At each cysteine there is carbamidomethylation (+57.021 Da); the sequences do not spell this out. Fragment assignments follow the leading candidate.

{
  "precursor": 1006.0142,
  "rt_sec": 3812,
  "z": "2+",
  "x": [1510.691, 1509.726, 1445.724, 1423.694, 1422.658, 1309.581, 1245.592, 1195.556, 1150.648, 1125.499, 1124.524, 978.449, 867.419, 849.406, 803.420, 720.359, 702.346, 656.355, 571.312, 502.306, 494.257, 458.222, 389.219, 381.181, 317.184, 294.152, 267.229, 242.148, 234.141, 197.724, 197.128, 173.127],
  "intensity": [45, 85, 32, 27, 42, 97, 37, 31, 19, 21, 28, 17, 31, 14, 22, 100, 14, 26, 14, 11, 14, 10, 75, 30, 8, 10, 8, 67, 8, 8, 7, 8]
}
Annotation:
y2 +M(+15.99)K: 294.152
y3 +S: 381.181
y4 +I: 494.257
y6 +PE: 720.359
y7 +F: 867.419
y9 +EQ: 1124.524
y10 +A: 1195.556
y13 +SLN: 1509.726
b2 +LQ: 242.148
b3 +F: 389.219
b4 +I: 502.306
y3-64: 317.184
y6-18: 702.346
y7-18: 849.406
y8-17: 978.449
y13-64: 1445.724
Proposed sequence: LQFISLNAEQFPEISM(+15.99)K, secure
Modifications: oxidation on M16; Molecular formula: C91H143N21O28S; Theoretical neutral mass: 2010.0132 Da; Intensity explained: 59%; Backbone bonds with an ion: 10 of 16; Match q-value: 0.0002; Source protein: LD40224p (Grx3, Q9VJZ6); Residues: 52-68; Species: Drosophila melanogaster

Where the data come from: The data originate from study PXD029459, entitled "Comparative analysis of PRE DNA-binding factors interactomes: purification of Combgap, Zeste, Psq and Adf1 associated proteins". organism=Drosophila melanogaster. Sample conditions: strain: S2 cells; material: nuclear extract; extract: immunoprecipitation eluate. enzyme=trypsin. Mass spectrometer: Orbitrap Fusion Lumos.